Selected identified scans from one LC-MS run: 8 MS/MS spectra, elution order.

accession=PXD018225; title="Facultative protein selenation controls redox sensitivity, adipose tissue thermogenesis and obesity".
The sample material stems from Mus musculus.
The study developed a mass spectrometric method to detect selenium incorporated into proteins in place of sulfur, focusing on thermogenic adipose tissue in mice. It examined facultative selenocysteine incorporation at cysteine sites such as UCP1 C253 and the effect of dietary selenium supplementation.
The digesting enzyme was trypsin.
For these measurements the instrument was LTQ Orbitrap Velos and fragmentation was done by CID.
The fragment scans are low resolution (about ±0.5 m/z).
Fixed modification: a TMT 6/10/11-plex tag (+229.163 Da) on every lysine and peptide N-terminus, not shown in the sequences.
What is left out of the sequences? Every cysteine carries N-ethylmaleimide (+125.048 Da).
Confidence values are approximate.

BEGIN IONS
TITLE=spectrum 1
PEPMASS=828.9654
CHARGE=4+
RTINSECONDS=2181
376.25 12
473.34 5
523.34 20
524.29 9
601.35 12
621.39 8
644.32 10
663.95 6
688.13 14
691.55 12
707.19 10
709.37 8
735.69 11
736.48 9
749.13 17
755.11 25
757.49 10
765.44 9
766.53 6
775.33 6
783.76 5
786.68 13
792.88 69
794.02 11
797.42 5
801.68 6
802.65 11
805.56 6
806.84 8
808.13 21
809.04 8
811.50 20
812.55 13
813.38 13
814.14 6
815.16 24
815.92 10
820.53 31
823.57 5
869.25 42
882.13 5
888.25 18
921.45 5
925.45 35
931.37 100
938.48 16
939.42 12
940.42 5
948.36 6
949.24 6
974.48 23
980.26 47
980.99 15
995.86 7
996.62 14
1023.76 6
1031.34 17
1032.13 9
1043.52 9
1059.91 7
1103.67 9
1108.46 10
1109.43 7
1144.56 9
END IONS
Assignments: y1 +K 376.25, y2 +F 523.34, y4 +GE 709.37, y5 +N 823.57, y6 +D 938.48, y8 +GL 1108.46, b11++ 931.37, b12++ +E 995.86, b14++ +AG 1059.91, b17+++ +SGL 792.88, b22+++ 980.26, y5-H2O 805.56, y6-NH3 921.45, y13-H2O++ 775.33, b3-H2O 1023.76, y15++ or b19+++ 869.25, b13++ or y18++ 1031.34, y6 13C 939.42, y8 13C 1109.43
Suggested sequence: KKPNPEPPAVDEAGSGLDNGEFK
Estimated confidence: almost certain, 99%
Theoretical neutral mass: 3311.8173 Da | Share of listed intensity explained: 43% | Source protein: Proteoglycan 4 (Prg4, Q9JM99) | Protein's organism: Mus musculus

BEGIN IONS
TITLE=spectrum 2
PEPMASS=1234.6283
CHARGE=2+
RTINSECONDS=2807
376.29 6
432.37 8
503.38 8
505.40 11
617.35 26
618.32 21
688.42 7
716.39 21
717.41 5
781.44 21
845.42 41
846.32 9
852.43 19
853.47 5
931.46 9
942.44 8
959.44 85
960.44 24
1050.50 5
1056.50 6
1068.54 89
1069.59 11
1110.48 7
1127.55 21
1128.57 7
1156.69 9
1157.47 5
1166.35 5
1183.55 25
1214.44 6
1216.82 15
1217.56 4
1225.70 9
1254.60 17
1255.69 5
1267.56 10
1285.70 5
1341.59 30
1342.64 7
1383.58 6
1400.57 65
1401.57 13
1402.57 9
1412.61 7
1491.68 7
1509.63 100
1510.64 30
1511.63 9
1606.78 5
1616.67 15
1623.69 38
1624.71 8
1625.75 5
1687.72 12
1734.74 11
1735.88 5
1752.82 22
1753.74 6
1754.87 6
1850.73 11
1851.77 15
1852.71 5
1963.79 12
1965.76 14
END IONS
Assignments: y1 +K 376.29, y2 +E 505.40, y3 +I 618.32, y4 +Y 781.44, y5 +A 852.43, y7 +SE 1068.54, y8 +D 1183.55, y9 +A 1254.60, y10 +S 1341.59, y11 +A 1412.61, y12 +P 1509.63, y13 +N 1623.69, y14 +E 1752.82, y15 +V 1851.77, y16 +N 1965.76, b2 +MA 432.37, b3 +A 503.38, b4 +N 617.35, b5 +V 716.39, b6 +E 845.42, b7 +N 959.44, b8 +P 1056.50, b9 +A 1127.55, b10 +S 1214.44, b11 +A 1285.70, b12 +D 1400.57, b14 +SE 1616.67, b15 +A 1687.72, b16 +Y 1850.73, b17 +I 1963.79, y7-H2O 1050.50, y12-H2O 1491.68, y13-NH3 1606.78, y14-H2O 1734.74, b7-NH3 942.44, b9-NH3 1110.48, b11-H2O 1267.56, b12-NH3 1383.58, a5 688.42, a7 931.46, prec-H2O++ 1225.70, b5 13C 717.41, b6 13C 846.32, y5 13C 853.47, b7 13C 960.44, y7 13C 1069.59, b9 13C 1128.57, y9 13C 1255.69, y10 13C 1342.64, b12 13C 1401.57, y12 13C 1510.64, y13 13C 1624.71, y14-H2O 13C 1735.88, y14 13C 1753.74, y15 13C 1852.71
Suggested sequence: MAANVENPASADSEAYIEK
Estimated confidence: almost certain, 99%
Theoretical neutral mass: 2467.2306 Da | Share of listed intensity explained: 94% | Source protein: Kinesin family member 13B (Kif13b, A0A286YCV9) | Protein's organism: Mus musculus

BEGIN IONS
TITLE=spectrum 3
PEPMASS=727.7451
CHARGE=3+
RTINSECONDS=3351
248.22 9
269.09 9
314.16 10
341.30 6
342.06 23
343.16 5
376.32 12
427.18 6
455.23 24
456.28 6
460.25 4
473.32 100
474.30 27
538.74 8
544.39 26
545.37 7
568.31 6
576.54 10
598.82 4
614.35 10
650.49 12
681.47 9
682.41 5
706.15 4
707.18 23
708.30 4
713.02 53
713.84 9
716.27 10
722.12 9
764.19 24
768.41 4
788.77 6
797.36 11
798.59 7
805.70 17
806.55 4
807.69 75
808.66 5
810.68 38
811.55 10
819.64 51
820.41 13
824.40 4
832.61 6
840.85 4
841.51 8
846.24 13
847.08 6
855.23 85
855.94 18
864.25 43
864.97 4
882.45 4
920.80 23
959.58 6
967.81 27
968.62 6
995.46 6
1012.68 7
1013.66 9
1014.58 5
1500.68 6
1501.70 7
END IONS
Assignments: y1 +K 376.32, y2 +P 473.32, y3 +A 544.39, y4 +H 681.47, y4++ 341.30, y5 +S 768.41, b4 797.36, b10++ 707.18, b11 +S 1500.68, b12++ +H 819.64, b13++ +A 855.23, y2-H2O 455.23, b12-H2O++ 810.68, b13-H2O++ 846.24, prec-H2O+++ 722.12, y2 13C 474.30, y3 13C 545.37, y4 13C 682.41
Suggested sequence: CILLSNLSNTSHAPK
Estimated confidence: almost certain, 98%
Theoretical neutral mass: 2180.2029 Da | Share of listed intensity explained: 45% | Source protein: Fatty acid synthase (Fasn, P19096) | Protein's organism: Mus musculus

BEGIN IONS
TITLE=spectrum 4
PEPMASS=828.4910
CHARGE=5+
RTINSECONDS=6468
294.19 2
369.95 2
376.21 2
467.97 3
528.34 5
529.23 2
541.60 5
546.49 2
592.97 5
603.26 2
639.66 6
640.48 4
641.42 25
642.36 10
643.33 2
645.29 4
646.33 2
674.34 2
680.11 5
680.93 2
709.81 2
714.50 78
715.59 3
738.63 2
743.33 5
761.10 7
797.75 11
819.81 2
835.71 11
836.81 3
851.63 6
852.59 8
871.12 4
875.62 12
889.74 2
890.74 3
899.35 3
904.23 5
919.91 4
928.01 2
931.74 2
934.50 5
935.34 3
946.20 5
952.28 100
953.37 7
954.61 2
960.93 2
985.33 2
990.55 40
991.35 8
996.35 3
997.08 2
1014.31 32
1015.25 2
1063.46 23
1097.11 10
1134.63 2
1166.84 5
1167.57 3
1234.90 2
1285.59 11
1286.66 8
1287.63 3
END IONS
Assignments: y3 +GLK 546.49, y8++ 680.11, y11++ +PVD 835.71, y12++ +H 904.23, y15+++ +NKI 797.75, y16+++ +Y 852.59, y20+++ 990.55, y21+++ +A 1014.31, y23+++ +TF 1097.11, b4 641.42, b6 +PL 851.63, b10 1285.59, b7-H2O 934.50, y19+++ or b7 952.28, b4 13C 642.36, b7-H2O 13C 935.34, b10 13C 1286.66
Suggested sequence: QGLLPLTFADPSDYNKIHPVDKLTIQGLK
Estimated confidence: almost certain, 99%
Theoretical neutral mass: 4137.4013 Da | Share of listed intensity explained: 54% | Source protein: Aconitate hydratase, mitochondrial (Aco2, Q99KI0) | Protein's organism: Mus musculus

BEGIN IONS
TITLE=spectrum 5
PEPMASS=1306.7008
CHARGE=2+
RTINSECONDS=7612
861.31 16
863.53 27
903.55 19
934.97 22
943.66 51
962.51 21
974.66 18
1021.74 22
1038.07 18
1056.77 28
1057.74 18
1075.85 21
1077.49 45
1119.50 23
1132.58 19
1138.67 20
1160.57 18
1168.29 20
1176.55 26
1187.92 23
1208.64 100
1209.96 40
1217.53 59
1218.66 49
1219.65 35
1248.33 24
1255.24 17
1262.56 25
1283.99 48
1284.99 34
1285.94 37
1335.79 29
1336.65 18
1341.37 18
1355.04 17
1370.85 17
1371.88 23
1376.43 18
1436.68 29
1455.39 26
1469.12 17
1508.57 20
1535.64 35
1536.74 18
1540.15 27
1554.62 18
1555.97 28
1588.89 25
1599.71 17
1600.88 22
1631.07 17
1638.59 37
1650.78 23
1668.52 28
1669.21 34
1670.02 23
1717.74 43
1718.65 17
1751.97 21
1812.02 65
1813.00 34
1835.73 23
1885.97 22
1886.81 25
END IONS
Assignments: y7 903.55, y10 +AYA 1208.64, y11 +C 1436.68, y12 +V 1535.64, y13 +D 1650.78, b6 863.53, b7 +V 962.51, b8 +D 1077.49, b9 +V 1176.55, b12 +CAY 1638.59, b15-H2O 1835.73, y12 13C 1536.74
Suggested sequence: SFANTLVDVCAYAGSGNVLK
Estimated confidence: highly likely, 90%
Theoretical neutral mass: 2611.3722 Da | Share of listed intensity explained: 23% | Source protein: 26S proteasome non-ATPase regulatory subunit 2 (Psmd2, Q8VDM4) | Protein's organism: Mus musculus

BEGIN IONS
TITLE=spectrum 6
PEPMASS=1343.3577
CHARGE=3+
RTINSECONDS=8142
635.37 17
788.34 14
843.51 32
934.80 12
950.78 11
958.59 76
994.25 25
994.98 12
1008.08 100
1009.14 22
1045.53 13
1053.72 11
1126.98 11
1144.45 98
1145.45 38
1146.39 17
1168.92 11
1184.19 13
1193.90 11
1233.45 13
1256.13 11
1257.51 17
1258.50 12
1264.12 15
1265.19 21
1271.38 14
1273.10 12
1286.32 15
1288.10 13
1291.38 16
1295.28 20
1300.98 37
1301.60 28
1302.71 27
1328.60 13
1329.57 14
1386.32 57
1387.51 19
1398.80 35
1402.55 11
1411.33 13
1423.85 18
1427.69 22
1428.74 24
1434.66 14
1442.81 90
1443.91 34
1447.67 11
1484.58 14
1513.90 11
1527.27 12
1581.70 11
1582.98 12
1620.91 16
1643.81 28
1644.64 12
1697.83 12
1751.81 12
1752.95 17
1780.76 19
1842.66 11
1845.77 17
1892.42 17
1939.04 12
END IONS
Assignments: y5 635.37, y10 1144.45, y11 +L 1257.51, y12 +A 1328.60, y13 +V 1427.69, y15 +TD 1643.81, y27++ 1620.91, b5 788.34, b12++ 958.59, b19++ 1300.98, b21++ +VA 1386.32, b22++ +L 1442.81, b24++ +PA 1527.27, b27++ +LLD 1697.83, b17-H2O++ 1184.19, y10 13C 1145.45, y11 13C 1258.50, y13 13C 1428.74, y15 13C 1644.64
Suggested sequence: AQEDDLKWVEENVPSSVTDVALPALLDSDEER
Estimated confidence: highly likely, 90%
Theoretical neutral mass: 4027.0315 Da | Share of listed intensity explained: 43% | Source protein: Transmembrane protein 87A (Tmem87a, Q8BXN9) | Protein's organism: Mus musculus

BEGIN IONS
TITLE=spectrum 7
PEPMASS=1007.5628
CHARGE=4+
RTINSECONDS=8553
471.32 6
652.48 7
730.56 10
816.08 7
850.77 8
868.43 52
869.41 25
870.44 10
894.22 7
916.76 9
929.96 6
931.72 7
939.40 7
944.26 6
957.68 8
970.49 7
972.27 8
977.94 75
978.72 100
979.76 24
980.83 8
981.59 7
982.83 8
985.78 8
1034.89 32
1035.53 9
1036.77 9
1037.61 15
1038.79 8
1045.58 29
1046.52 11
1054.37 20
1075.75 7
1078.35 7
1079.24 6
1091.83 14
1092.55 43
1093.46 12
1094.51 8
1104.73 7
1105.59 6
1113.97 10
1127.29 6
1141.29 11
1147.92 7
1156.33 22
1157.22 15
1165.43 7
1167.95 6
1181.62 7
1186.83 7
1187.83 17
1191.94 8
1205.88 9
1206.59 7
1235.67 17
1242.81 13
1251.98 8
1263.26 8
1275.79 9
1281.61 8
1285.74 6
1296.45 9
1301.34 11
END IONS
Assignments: y12++ 816.08, y15++ +PNI 977.94, y16++ +L 1034.89, y17++ +D 1092.55, y18++ +Q 1156.33, y19++ +A 1191.94, y20++ +S 1235.67, b5 868.43, b10++ 730.56, y21-H2O++ 1275.79, b7-NH3 1045.58, b5 13C 869.41, b7-NH3 13C 1046.52
Suggested sequence: SIYFQPPSFYVSAQDLPNIENGGVAVLTGKK
Estimated confidence: highly likely, 90%
Theoretical neutral mass: 4026.2075 Da | Share of listed intensity explained: 38% | Source protein: Apoptosis-inducing factor 1, mitochondrial (Aifm1, Q9Z0X1) | Protein's organism: Mus musculus

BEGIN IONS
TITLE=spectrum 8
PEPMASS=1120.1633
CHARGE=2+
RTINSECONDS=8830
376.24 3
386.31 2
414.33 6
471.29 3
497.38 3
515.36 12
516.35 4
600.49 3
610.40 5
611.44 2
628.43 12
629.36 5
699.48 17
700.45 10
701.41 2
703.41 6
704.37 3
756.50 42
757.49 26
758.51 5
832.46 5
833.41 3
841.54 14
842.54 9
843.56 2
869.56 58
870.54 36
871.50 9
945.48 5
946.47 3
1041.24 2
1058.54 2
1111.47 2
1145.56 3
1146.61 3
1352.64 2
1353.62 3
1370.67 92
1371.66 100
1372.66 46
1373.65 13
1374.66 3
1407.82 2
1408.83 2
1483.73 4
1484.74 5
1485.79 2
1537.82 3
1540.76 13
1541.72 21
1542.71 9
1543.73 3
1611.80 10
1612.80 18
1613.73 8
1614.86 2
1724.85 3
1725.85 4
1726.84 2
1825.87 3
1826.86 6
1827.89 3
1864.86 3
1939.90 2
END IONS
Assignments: y1 +K 376.24, y3 +CV 703.41, y4 +E 832.46, y5 +I 945.48, y6 +I 1058.54, y7 +S 1145.56, y9 +PQ 1370.67, y10 +I 1483.73, y11 +G 1540.76, y12 +A 1611.80, y13 +I 1724.85, b2 +AI 414.33, b3 +T 515.36, b4 +I 628.43, b5 +A 699.48, b6 +G 756.50, b7 +I 869.56, b12 1407.82, b3-H2O 497.38, b4-H2O 610.40, a2 386.31, a4 600.49, a7 841.54, b3 13C 516.35, b4 13C 629.36, b5 13C 700.45, y3 13C 704.37, b6 13C 757.49, y4 13C 833.41, b7 13C 870.54, y5 13C 946.47, y7 13C 1146.61, y13 13C 1725.85
Suggested sequence: AITIAGIPQSIIECVK
Estimated confidence: almost certain, 99%
Theoretical neutral mass: 2238.3063 Da | Share of listed intensity explained: 59% | Source protein: Poly(rC)-binding protein 2 (Pcbp2, Q61990) | Protein's organism: Mus musculus